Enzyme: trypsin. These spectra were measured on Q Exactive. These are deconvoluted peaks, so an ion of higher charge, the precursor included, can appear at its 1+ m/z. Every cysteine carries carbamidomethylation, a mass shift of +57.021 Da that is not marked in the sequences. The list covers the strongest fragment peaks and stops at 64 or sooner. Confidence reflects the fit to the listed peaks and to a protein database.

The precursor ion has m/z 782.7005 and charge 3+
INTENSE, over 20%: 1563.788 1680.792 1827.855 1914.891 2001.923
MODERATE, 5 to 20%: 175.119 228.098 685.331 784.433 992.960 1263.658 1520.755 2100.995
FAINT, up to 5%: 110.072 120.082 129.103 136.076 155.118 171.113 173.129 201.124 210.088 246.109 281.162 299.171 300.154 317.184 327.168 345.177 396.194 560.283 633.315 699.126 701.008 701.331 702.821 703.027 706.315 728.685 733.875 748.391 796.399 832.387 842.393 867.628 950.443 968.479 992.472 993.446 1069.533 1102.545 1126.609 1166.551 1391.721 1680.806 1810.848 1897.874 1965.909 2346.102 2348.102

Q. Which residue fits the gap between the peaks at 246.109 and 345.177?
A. A difference of 99.068 is observed; it matches valine (V), residue mass 99.068.

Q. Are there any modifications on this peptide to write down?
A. No reportable modification.

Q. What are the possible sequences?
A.
1) GSTVSSFCEQHSVVRPPGGSDR (very high, 99%)

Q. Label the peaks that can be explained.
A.
ion	m/z
imm H	110.072
imm F	120.082
int(TV-CO)	173.129
y1	175.119
int(TV)	201.124
b3-H2O	228.098
b3	246.109
a4	317.184
b4-H2O	327.168
b4	345.177
y7	685.331
y15-NH3++	832.387
y18-NH3++	992.960
y11	1126.609
y12	1263.658
y13	1391.721
y14	1520.755
y15	1680.792
y16-NH3	1810.848
y16	1827.855
y17-NH3	1897.874
y17	1914.891
y18	2001.923
y19	2100.995
parent	2346.102

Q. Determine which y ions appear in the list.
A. y1, y7, y11, y12, y13, y14, y15, y16, y17, y18 and y19.